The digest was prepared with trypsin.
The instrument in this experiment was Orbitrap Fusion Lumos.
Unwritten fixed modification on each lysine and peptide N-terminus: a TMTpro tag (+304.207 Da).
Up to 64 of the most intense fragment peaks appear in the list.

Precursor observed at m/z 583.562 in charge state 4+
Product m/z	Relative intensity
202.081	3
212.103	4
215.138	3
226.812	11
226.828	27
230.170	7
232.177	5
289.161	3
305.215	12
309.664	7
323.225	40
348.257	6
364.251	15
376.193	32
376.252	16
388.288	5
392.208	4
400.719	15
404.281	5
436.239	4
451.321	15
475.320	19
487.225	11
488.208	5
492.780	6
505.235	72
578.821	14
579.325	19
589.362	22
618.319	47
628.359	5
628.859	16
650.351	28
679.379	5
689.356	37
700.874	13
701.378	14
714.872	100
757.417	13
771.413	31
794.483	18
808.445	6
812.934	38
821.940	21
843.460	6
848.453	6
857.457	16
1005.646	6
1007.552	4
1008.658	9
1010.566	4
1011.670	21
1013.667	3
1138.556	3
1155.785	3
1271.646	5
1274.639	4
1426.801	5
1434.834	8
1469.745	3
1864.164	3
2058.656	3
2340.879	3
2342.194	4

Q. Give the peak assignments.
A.
* 289.161 = y2
* 376.193 = y3
* 505.235 = y4
* 618.319 = y5
* 309.664 = y5++
* 689.356 = y6
* 376.252 = b1
* 475.320 = b2
* 589.362 = b3
* 650.351 = b9++
* 714.872 = b10++
* 771.413 = b11++
* 821.940 = b12++
* 857.457 = b13++
* 487.225 = y4-H2O
* 488.208 = y4-NH3
* 812.934 = b12-H2O++
* 848.453 = b13-H2O++
* 348.257 = a1
* 202.081 = SN internal
* 212.103 = NP internal
* 215.138 = LT internal
* 305.215 = whole tag

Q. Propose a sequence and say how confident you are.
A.
1. AVNPNIRDDELTAIESNR - 0.99

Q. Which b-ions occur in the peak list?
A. b1, b2, b3, b9, b10, b11, b12 and b13.

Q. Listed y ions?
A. y2, y3, y4, y5 and y6.